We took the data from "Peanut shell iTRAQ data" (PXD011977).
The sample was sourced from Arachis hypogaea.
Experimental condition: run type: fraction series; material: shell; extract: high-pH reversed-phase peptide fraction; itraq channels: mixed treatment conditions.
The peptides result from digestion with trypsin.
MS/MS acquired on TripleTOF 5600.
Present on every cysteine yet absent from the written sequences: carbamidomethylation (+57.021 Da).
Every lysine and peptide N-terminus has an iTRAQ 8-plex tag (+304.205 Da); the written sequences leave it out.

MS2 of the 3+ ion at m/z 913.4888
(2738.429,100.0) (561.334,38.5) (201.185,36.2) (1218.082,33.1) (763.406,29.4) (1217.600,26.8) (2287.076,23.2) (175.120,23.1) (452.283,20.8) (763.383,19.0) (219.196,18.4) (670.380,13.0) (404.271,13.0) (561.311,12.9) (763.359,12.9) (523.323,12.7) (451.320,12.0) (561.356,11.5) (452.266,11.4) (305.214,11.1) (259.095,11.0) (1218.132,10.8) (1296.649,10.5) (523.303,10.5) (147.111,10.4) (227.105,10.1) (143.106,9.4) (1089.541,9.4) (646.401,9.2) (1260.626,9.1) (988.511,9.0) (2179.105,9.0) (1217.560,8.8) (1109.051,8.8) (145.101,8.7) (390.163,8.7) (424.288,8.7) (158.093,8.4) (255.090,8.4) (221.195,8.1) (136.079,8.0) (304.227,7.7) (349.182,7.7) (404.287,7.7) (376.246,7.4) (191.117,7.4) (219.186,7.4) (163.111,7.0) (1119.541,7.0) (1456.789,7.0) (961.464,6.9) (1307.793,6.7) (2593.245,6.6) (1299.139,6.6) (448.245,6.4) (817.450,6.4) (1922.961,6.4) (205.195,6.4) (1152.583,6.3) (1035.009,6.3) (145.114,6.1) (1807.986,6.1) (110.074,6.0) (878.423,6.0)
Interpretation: FAFFSLGRPEYLQDSDIVSSR, high, 99%
Modified residues: only the fixed ones; Formula: C118[13C]7H188N31[15N]O37; Calculated mass: 2737.4018 Da; Backbone bonds with an ion: 11 of 20; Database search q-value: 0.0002; Precursor neutral mass: 2737.445 Da
Ion assignments: y5 = 561.334; y7 = 763.406; y1 = 175.120; b1 = 452.283; b3 = 670.380; b2 = 523.323; cleaved tag = 305.214; b16²⁺ = 1089.541; b14²⁺ = 988.511; internal PEY = 390.163; a1 = 424.288; y1-NH3 = 158.093; y3 = 349.182; b10 = 1456.789; y4 = 448.245; b4 = 817.450; y18²⁺ = 1035.009; y8 = 878.423